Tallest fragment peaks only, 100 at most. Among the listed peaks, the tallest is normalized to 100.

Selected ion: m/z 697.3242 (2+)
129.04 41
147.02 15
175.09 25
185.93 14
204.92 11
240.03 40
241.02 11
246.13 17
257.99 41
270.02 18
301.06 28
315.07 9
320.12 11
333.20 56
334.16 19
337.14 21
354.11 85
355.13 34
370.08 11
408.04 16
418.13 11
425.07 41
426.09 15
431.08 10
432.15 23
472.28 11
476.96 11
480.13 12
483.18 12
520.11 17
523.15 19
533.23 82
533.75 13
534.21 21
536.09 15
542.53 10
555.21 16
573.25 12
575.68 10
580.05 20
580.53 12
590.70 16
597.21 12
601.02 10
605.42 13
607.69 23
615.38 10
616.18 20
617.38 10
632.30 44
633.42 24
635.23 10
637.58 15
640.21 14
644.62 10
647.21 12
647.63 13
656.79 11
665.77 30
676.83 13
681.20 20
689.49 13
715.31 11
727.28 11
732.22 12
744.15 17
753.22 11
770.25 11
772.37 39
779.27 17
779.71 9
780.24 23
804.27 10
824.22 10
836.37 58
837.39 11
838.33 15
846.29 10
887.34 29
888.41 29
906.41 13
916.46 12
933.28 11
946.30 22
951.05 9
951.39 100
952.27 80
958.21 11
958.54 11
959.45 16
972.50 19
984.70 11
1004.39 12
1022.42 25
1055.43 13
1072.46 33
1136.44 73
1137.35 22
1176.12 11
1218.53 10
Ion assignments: 175.09 -> y1, 246.13 -> y2, 333.20 -> y3, 432.15 -> y4, 533.23 -> y5, 632.30 -> y6, 779.27 -> y7, 836.37 -> y8, 951.39 -> y9, 1022.42 -> y10, 1136.44 -> y11, 257.99 -> b2, 315.07 -> y3-H2O, 1004.39 -> y10-H2O, 240.03 -> b2-H2O, 354.11 -> b3-H2O, 425.07 -> b4-H2O, 744.15 -> b7-H2O, 837.39 -> y8 isotope, 1137.35 -> y11 isotope
ID: EQNADGM(+15.99)VTVSAR
Chance of being right: 0.99
Mods: oxidation on M7 | Explained intensity: 38% | Bond coverage: 11 of 12 | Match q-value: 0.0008 | Precursor neutral mass: 1392.634 Da

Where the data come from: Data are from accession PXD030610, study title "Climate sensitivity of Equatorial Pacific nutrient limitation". Sample conditions: organism: marine plankton community; material: filtered near-surface seawater particles. Protease: trypsin. Instrument | Orbitrap Fusion. Fragment tolerance: 0.5 m/z.